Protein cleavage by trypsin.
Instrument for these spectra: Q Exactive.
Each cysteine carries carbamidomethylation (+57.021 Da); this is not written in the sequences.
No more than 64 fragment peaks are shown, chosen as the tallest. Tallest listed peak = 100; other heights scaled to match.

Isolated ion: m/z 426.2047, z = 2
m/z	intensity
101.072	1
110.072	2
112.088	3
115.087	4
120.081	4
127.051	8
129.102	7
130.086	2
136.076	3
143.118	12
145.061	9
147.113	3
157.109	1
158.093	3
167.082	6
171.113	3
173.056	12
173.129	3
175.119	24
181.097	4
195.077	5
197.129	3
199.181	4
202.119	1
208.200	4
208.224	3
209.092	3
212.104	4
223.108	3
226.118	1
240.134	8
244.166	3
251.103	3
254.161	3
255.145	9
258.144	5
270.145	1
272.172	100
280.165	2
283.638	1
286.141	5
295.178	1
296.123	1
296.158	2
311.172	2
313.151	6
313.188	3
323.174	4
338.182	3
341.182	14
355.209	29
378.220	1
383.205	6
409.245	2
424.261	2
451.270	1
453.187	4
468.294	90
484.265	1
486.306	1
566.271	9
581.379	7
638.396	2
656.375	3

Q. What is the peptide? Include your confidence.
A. DGLLT[Phospho]PR - firm

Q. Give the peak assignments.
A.
112.088: R-17 immonium
143.118: int(GL-28)
145.061: a2
157.109: y1-18
158.093: y1-17
171.113: int(GL)
173.056: b2
175.119: y1
254.161: y2-18
255.145: y2-17
258.144: a3
272.172: y2
283.638: y4^2
286.141: b3
355.209: y3-98
453.187: y3
468.294: y4-98
566.271: y4
581.379: y5-98
638.396: y6-98

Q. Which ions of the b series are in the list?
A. b2 and b3.